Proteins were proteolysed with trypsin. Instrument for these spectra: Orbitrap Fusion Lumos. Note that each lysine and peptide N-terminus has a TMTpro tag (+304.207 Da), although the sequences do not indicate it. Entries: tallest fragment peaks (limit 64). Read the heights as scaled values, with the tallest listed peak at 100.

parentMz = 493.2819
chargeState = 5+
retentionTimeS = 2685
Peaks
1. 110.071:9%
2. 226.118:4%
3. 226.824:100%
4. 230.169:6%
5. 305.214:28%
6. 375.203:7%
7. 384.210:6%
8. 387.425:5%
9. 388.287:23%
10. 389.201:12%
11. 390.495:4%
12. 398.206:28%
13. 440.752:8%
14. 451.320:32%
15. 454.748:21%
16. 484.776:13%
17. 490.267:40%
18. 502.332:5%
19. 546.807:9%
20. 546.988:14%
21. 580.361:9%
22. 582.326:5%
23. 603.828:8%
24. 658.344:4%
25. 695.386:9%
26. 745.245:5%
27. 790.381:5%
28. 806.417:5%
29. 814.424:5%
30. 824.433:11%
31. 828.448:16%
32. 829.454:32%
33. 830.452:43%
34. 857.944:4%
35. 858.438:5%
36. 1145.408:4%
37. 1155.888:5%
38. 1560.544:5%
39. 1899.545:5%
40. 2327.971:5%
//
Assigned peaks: 110.071 imm(H) | 305.214 cleaved tag | 389.201 b4-H2O++ | 398.206 b4++ | 451.320 y1 | 454.748 b5++ | 490.267 b6++ | 546.807 b7++ | 546.988 b9+++ | 580.361 y2 | 603.828 b8++ | 658.344 b3 | 695.386 y3 | 806.417 y4-H2O | 824.433 y4
Interpretation: DHTHLALNKEDEK 99%
Modified residues: only the fixed ones; Elemental formula: C89[13C]21H179N23[15N]6O33; Error: -0.6 ppm; Matched intensity: 42%; Bonds covered: 10 of 12; Order not shown by the fragments: D1-T3